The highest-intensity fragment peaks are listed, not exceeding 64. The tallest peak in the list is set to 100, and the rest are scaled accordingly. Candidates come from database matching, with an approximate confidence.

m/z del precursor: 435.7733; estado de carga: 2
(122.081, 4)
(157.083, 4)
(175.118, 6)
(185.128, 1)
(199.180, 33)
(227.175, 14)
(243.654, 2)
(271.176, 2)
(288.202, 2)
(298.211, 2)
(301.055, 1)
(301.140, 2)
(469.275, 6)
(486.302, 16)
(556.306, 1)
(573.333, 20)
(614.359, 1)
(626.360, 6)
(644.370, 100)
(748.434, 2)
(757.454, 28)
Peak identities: 175.12 [y1], 288.20 [y2], 486.30 [y4], 243.65 [y4++], 573.33 [y5], 644.37 [y6], 757.45 [y7], 227.18 [b2], 298.21 [b3], 271.18 [y2-NH3], 469.28 [y4-NH3], 556.31 [y5-NH3], 626.36 [y6-H2O], 199.18 [a2], 185.13 [int(LA)]
Ranking: {"ILASPTLR": "99%"}
PTMs: none
Chemical formula: C39H71N11O11
Error: -1.6 ppm
Bonds covered: 6 of 7
Measured neutral mass: 869.532 Da
Order not shown by the fragments: P5-T6

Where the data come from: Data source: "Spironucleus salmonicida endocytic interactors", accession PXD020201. The sample material stems from Spironucleus salmonicida. The sample: extract: native anti-HA co-immunoprecipitation eluate. Peptides were generated by digestion with trypsin. The data come from Orbitrap Fusion Lumos.